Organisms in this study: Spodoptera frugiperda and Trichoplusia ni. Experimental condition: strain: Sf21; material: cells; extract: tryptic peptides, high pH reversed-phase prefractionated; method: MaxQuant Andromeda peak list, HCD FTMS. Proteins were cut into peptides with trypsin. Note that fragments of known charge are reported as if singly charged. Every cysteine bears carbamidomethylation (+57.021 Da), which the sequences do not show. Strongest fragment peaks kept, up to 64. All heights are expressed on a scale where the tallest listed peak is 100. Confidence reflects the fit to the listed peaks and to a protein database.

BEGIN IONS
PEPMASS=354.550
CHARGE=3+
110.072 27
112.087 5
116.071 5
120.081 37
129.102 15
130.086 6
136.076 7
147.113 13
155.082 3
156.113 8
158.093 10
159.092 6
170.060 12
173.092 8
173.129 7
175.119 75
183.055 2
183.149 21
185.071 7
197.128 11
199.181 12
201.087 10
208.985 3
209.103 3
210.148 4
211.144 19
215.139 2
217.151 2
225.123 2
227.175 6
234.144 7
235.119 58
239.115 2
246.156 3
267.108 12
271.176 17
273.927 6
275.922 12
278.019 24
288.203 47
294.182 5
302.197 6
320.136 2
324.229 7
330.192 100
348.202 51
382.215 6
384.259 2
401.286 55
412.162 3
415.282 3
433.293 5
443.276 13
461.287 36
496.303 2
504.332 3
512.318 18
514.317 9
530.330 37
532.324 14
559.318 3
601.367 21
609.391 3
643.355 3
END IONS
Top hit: HPLIAELLR
Match probability: 90%
Modifications: none
Chemical formula: C49H84N14O12
Matched intensity: 73%
Cleavages seen: 7 of 8
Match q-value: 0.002
Order taken from the database: H1-P2
Assigned peaks:
b3-H2O: 330.192
y1: 175.119
b2: 235.119
y3: 401.286
b3: 348.202
y2: 288.203
y4: 530.330
b4: 461.287
imm(H): 110.072
y5: 601.367
internal PL-CO: 183.149
internal PL: 211.144
y4-H2O: 512.318
y2-NH3: 271.176
b5: 532.324
b4-H2O: 443.276
internal LI-CO: 199.181
y1-NH3: 158.093
internal AE: 201.087
b5-H2O: 514.317
internal AE-CO: 173.092
internal PLI: 324.229
internal LI: 227.175
a4: 433.293
imm(R-NH3): 112.087
b6-H2O: 643.355
a5: 504.332
y3-NH3: 384.259